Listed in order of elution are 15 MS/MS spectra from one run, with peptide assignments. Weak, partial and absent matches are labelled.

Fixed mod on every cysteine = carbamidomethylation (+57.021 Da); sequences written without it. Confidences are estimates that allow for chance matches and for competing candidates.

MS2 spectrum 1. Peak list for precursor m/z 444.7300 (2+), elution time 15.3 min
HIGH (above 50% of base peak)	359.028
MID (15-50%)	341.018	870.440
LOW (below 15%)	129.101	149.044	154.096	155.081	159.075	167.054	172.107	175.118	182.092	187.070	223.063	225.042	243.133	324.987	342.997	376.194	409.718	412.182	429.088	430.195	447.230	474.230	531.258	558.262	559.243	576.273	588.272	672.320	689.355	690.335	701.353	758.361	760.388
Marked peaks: {"y1 +R": 175.118, "y5": 576.273, "y6 +L": 689.355, "y7 +A": 760.388, "y5-H2O": 558.262, "y5-NH3": 559.243, "y6-NH3": 672.320, "b2-H2O": 182.092, "a2": 172.107}
Likeliest peptide: QALQESGR
Confidence: highly likely, 90%
Competing matches: none found
Modified residues: none | Precursor mass error: -0.7 ppm | Intensity explained: 12%

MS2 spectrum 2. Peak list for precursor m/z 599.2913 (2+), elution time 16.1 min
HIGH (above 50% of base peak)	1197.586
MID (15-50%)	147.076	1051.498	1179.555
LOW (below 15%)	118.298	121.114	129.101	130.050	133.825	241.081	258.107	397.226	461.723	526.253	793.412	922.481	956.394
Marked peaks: {"y1 +Q": 147.076, "y8": 956.394, "b7": 793.412, "b9 +EE": 1051.498, "b9++": 526.253, "y1-NH3": 130.050, "y2-H2O": 258.107}
Likeliest peptide: IKHELGDEEQ
Confidence: highly likely, 90%
Competing matches: none found
Modified residues: none | Precursor mass error: +0.6 ppm | Intensity explained: 35% | Organism: Drosophila melanogaster

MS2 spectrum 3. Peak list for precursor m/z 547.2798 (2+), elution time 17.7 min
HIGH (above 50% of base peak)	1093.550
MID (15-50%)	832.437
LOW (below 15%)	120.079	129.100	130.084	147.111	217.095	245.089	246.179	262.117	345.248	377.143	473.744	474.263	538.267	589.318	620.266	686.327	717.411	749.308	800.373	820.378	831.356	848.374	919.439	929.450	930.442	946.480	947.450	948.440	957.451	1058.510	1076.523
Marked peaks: {"y1 +K": 147.111, "y2 +V": 246.179, "y3 +V": 345.248, "y5 +DE": 589.318, "y6 +K": 717.411, "y7 +D": 832.437, "y8 +N": 946.480, "y8++": 473.744, "b2 +FN": 262.117, "b3 +D": 377.143, "b5 +KD": 620.266, "b6 +E": 749.308, "b7 +V": 848.374, "b8 +V": 947.450, "y1-H2O": 129.100, "y1-NH3": 130.084, "b2-NH3": 245.089, "b7-NH3": 831.356, "a7": 820.378, "prec-H2O++": 538.267, "prec": 1093.550, "imm F": 120.079}
Likeliest peptide: FNDKDEVVK
Confidence: almost certain, 99%
Competing matches: none found
Modified residues: none | Precursor mass error: -0.1 ppm | Intensity explained: 85% | Organism: Drosophila melanogaster

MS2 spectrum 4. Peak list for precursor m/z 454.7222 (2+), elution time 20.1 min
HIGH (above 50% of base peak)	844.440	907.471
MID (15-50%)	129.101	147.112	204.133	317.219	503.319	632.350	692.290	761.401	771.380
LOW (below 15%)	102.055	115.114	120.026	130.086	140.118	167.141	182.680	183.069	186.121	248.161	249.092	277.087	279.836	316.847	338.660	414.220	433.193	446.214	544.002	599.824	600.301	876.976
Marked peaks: {"y1 +K": 147.112, "y2 +G": 204.133, "y3 +L": 317.219, "y5 +SV": 503.319, "y6 +E": 632.350, "y7 +E": 761.401, "b2 +M[Oxidation]E": 277.087, "y1-H2O": 129.101, "y1-NH3": 130.086, "a2": 249.092, "prec-NH3++": 446.214, "imm E": 102.055}
Likeliest peptide: M[Oxidation]EESVLGK
Confidence: almost certain, 99%
Competing matches: none found
Modified residues: oxidation on M1 | Precursor mass error: -2.5 ppm | Intensity explained: 39% | Organism: Drosophila melanogaster

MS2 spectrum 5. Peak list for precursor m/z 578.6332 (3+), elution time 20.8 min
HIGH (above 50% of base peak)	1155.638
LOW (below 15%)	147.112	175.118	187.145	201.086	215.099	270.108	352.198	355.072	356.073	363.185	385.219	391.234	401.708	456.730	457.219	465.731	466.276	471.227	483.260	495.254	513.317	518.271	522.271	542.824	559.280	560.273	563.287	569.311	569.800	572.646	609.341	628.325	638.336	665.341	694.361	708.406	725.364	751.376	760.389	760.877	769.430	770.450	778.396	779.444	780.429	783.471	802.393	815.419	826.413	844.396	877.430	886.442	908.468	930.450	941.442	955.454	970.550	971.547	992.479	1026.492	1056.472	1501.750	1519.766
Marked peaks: {"y1 +R": 175.118, "y3 +YK": 466.276, "y5 +GD": 638.336, "y6 +S": 725.364, "y6++": 363.185, "y7 +T": 826.413, "y8 +E": 955.454, "y9 +A": 1026.492, "y10++ +V": 563.287, "y14": 1519.766, "y14++": 760.389, "b3 +TLH": 352.198, "b6 +SAV": 609.341, "b7 +V": 708.406, "b8 +A": 779.444, "b9 +E": 908.468, "y14-H2O": 1501.750, "y14-H2O++": 751.376, "a2": 187.145}
Likeliest peptide: TLHSAVVAETSGDYKR
Confidence: almost certain, 99%
Competing matches: none found
Modified residues: none | Precursor mass error: +1.9 ppm | Intensity explained: 28% | Organism: Drosophila melanogaster

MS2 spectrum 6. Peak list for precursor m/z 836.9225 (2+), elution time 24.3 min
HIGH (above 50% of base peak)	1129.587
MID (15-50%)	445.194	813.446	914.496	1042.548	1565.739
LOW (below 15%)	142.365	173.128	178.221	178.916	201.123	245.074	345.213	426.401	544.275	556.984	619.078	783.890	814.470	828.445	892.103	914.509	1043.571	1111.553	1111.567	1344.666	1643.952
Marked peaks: {"y3 +PTK": 345.213, "y8": 813.446, "y9 +T": 914.496, "y11 +GA": 1042.548, "y12 +S": 1129.587, "b2 +SI": 201.123, "b4 +ED": 445.194, "y12-H2O": 1111.567, "a2": 173.128, "int ED": 245.074}
Likeliest peptide: SIEDVSGATPTAAQPTK
Confidence: highly likely, 90%
Competing matches: none found
Modified residues: none | Precursor mass error: -0.7 ppm | Intensity explained: 72% | Organism: Drosophila melanogaster

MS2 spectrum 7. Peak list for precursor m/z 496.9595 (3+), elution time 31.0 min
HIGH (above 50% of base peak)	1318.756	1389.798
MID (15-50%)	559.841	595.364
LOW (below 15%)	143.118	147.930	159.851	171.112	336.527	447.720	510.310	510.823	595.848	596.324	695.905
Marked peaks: {"y8++": 510.310, "y9++ +V": 559.841, "y10++ +A": 595.364, "y11 +E": 1318.756, "y12 +A": 1389.798, "b2 +VA": 171.112, "a2": 143.118}
Likeliest peptide: VAEAVVEHLRPIR
Confidence: highly likely, 90%
Competing matches: none found
Modified residues: none | Precursor mass error: -0.4 ppm | Intensity explained: 84% | Organism: Drosophila melanogaster

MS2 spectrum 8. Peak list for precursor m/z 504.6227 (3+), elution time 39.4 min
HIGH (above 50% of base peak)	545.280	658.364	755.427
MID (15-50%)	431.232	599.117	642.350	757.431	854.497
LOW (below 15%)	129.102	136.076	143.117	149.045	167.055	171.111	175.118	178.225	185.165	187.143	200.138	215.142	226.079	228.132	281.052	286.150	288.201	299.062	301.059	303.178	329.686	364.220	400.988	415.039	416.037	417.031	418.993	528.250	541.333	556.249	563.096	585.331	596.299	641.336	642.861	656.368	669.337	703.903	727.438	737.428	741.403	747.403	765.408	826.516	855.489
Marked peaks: {"y1 +R": 175.118, "y2 +Q": 303.178, "y3 +Q": 431.232, "y4 +N": 545.280, "y5 +L": 658.364, "y5++": 329.686, "y6 +V": 757.431, "b5": 585.331, "b6 +G": 642.350, "b7 +L": 755.427, "b8 +V": 854.497, "y2-NH3": 286.150, "y4-NH3": 528.250, "y5-NH3": 641.336, "b7-H2O": 737.428, "a7": 727.438, "int GL-CO": 143.117, "int GL": 171.111}
Likeliest peptide: VDKLEGLVLNQQR
Confidence: almost certain, 99%
Competing matches: none found
Modified residues: none | Precursor mass error: -0.3 ppm | Intensity explained: 69% | Organism: Drosophila melanogaster

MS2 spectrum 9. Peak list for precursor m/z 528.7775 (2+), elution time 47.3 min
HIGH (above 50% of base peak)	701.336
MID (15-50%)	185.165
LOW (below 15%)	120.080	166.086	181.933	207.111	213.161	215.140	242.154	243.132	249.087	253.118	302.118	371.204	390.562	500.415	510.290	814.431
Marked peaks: {"y5": 701.336, "y6 +L": 814.431, "b2 +EL": 243.132, "a2": 215.140}
Likeliest peptide: ELLPQWDR
Confidence: more likely than not, 80%
Competing matches: none found

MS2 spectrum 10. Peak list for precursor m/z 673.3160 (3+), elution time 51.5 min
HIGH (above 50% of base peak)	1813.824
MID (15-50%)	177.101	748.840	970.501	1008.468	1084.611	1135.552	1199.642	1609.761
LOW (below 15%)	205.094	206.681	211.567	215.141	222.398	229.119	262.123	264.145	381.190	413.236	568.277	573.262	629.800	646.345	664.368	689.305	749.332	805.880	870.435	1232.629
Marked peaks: {"y9": 1008.468, "y10++ +H": 573.262, "y13++ +TYS": 748.840, "y14 +I": 1609.761, "y16 +GF": 1813.824, "b2 +GF": 205.094, "b3 +G": 262.123, "y12-H2O++": 689.305, "a2": 177.101, "int IT": 215.141, "int ID": 229.119}
Likeliest peptide: GFGFITYSHSSMIDEAQK
Confidence: highly likely, 90%
Competing matches: none found
Modified residues: none | Precursor mass error: +0.5 ppm | Intensity explained: 57%

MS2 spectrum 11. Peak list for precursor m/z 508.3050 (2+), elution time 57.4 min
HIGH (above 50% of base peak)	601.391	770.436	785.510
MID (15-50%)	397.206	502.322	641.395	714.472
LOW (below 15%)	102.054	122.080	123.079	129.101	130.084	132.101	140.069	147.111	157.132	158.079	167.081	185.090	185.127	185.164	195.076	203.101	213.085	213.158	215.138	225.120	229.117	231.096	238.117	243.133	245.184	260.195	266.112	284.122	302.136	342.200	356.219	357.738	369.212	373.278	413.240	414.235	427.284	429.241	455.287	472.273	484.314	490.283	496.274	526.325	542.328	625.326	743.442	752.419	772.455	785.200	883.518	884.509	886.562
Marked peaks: {"y1 +K": 147.111, "y2 +L": 260.195, "y4 +TE": 490.283, "b2 +TI": 215.138, "b5 +PIT": 526.325, "y1-H2O": 129.101, "y1-NH3": 130.084, "y4-H2O": 472.273, "imm E": 102.054}
Likeliest peptide: TIPITTELK
Confidence: highly likely, 90%
Competing matches: none found
Modified residues: none | Precursor mass error: -0.7 ppm | Intensity explained: 7% | Organism: Drosophila melanogaster
Probable co-eluting peptide: QTALVELLK (2+), giving y3 373.278, b4 414.235, y4 502.322, y5 601.391, y6 714.472, y7 785.510

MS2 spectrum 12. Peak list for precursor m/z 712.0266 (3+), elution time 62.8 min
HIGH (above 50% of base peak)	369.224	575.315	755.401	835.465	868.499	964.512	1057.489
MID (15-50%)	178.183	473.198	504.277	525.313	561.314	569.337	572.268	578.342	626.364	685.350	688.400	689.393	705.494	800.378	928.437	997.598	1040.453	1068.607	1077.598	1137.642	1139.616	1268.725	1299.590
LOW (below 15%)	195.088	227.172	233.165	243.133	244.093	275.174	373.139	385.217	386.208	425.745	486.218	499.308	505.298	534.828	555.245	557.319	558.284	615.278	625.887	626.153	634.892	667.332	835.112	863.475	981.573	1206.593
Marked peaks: {"y2 +QK": 275.174, "y4 +TQ": 504.277, "y5 +A": 575.315, "y6 +I": 688.400, "y7 +F": 835.465, "y8 +E": 964.512, "y9 +L": 1077.598, "b4": 473.198, "b5 +V": 572.268, "b6 +L": 685.350, "b7 +D": 800.378, "b8 +Q": 928.437, "b9 +E": 1057.489, "b11 +LE": 1299.590, "y3-H2O": 385.217, "y3-NH3": 386.208, "y5-NH3": 558.284, "b5-NH3": 555.245, "b6-H2O": 667.332, "b9-NH3": 1040.453, "int EL": 243.133, "int DQ": 244.093, "int LDQE": 486.218}
Likeliest peptide: TDQQVLDQELEFIATQQK
Confidence: almost certain, 99%
Competing matches: none found
Modified residues: none | Precursor mass error: -0.5 ppm | Intensity explained: 51% | Organism: Drosophila melanogaster

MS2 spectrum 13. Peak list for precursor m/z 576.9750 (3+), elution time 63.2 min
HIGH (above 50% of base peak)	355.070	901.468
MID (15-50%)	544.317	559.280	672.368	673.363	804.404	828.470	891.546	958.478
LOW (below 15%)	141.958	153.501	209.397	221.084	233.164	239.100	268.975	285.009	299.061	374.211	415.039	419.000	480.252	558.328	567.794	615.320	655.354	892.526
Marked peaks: {"y4": 544.317, "y5 +E": 673.363, "y6 +M": 804.404, "y7 +P": 901.468, "y8 +G": 958.478, "b5": 559.280, "b6 +L": 672.368, "b8 +VG": 828.470, "b6-NH3": 655.354, "int PYLAL": 558.328}
Likeliest peptide: NPYLALVGPMEQQLR
Confidence: almost certain, 99%
Competing matches: none found
Modified residues: none | Precursor mass error: +0.2 ppm | Intensity explained: 52% | Organism: Drosophila melanogaster

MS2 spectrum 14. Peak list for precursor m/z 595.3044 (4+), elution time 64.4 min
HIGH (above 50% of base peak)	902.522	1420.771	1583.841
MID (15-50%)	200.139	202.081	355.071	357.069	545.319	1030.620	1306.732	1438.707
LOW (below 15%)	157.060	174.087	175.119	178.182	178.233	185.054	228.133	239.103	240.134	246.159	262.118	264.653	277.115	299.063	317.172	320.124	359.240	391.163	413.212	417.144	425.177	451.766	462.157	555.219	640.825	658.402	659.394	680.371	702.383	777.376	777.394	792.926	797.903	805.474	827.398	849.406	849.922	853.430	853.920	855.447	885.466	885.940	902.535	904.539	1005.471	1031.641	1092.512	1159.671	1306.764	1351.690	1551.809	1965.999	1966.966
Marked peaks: {"y11++": 640.825, "y12 +A": 1351.690, "y13 +S": 1438.707, "y14 +I": 1551.809, "y15++ +M[Oxidation]": 849.922, "y18 +PVA": 1965.999, "b2 +NI": 228.133, "b4 +AN": 413.212, "b7 +PVA": 680.371, "b8 +M[Oxidation]": 827.398, "a2": 200.139}
Likeliest peptide: NIANPVAM[Oxidation]ISASIDM[Oxidation]LNHLGHK
Confidence: highly likely, 90%
Competing matches: none found
Modified residues: oxidation on M8 and oxidation on M15 | Precursor mass error: +0.1 ppm | Intensity explained: 15% | Organism: Drosophila melanogaster

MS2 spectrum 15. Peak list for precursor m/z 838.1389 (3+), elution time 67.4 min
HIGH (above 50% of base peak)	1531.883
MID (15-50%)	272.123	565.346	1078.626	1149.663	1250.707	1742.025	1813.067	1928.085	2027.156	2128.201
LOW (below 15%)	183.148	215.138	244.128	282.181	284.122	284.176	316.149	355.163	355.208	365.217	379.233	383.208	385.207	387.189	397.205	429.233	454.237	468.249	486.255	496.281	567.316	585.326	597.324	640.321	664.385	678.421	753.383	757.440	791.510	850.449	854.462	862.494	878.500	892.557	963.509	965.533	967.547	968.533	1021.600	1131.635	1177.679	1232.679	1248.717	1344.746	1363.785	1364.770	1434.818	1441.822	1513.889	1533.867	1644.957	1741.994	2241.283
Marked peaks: {"y2 +HK": 284.176, "y3 +A": 355.208, "y5 +PI": 565.346, "y6 +I": 678.421, "y7 +L": 791.510, "y8 +T": 892.557, "y9 +E": 1021.600, "y10 +G": 1078.626, "y11 +A": 1149.663, "y12 +T": 1250.707, "y13 +L": 1363.785, "y14 +A": 1434.818, "y15 +P": 1531.883, "y16 +L": 1644.957, "y17 +P": 1742.025, "y18 +A": 1813.067, "y19 +D": 1928.085, "y20 +V": 2027.156, "y21 +T": 2128.201, "y22 +L": 2241.283, "b3 +DGV": 272.123, "b4 +L": 385.207, "b5 +T": 486.255, "b6 +V": 585.326, "y11-H2O": 1131.635, "y12-H2O": 1232.679, "y15-H2O": 1513.889, "y15-H2O++": 757.440, "y17-H2O++": 862.494, "b5-H2O": 468.249, "b6-H2O": 567.316, "b8-H2O": 753.383, "b10-H2O": 963.509, "a3": 244.128, "int LT": 215.138, "int APL": 282.181, "int DAP": 284.122, "int TVD": 316.149, "int APLP": 379.233, "int TVDA": 387.189, "int DAPL": 397.205, "int LTVD": 429.233}
Likeliest peptide: DGVLTVDAPLPALTAGETLIPIAHK
Confidence: almost certain, 99%
Competing matches: none found
Modified residues: none | Precursor mass error: +0.0 ppm | Intensity explained: 88%

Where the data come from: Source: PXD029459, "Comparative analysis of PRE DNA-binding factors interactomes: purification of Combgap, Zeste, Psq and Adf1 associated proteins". In terms of species, the sample is from Drosophila melanogaster. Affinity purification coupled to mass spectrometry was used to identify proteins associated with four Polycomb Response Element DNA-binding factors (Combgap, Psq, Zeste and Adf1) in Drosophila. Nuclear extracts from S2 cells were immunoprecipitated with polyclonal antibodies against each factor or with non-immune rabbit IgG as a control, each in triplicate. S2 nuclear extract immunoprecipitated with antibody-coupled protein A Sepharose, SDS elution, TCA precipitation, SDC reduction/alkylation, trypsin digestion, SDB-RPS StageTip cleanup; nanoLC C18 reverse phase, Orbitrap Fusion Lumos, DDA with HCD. The protease used was trypsin. The instrument in this experiment was Orbitrap Fusion Lumos.